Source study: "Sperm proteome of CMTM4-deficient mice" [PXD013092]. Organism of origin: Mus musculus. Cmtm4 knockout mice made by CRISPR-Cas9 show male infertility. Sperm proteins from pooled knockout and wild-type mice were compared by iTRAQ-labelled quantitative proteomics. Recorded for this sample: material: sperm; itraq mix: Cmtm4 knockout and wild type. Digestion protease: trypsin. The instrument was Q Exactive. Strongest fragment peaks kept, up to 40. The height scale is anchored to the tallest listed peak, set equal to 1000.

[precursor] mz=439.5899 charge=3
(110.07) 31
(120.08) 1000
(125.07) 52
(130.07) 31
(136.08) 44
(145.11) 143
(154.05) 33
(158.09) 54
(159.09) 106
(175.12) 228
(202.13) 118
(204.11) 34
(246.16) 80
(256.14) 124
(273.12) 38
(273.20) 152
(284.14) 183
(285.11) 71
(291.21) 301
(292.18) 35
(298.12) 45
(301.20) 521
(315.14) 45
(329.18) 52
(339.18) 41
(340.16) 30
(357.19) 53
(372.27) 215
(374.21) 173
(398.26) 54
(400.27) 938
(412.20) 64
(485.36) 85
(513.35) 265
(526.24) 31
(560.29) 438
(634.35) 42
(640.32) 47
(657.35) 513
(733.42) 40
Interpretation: [iTRAQ4plex]-GVVLFPWQAR (prob. 0.99)
Modifications: an iTRAQ 4-plex tag on the N-terminus; Molecular formula: C61[13C]3H97N16[15N]O13; Matched intensity: 85%; Protein: Polymerase delta-interacting protein 2 (Poldip2, Q91VA6); Residues: 92-101; Species: Mus musculus; Order not fixed by the main ion series: none
Annotation: 120.08 imm. F | 400.27 b3 | 301.20 b2 | 657.35 y5 | 560.29 y4 | 513.35 b4 | 175.12 y1 | 372.27 a3 | 284.14 int. PW | 374.21 y3 | 273.20 a2 | 145.11 tag ion | 256.14 int. PW-CO | 202.13 b1 | 159.09 imm. W | 485.36 a4 | 246.16 y2 | 412.20 int. PWQ | 158.09 y1-NH3 | 357.19 y3-NH3 | 329.18 y5++ | 640.32 y5-NH3 | 315.14 int. WQ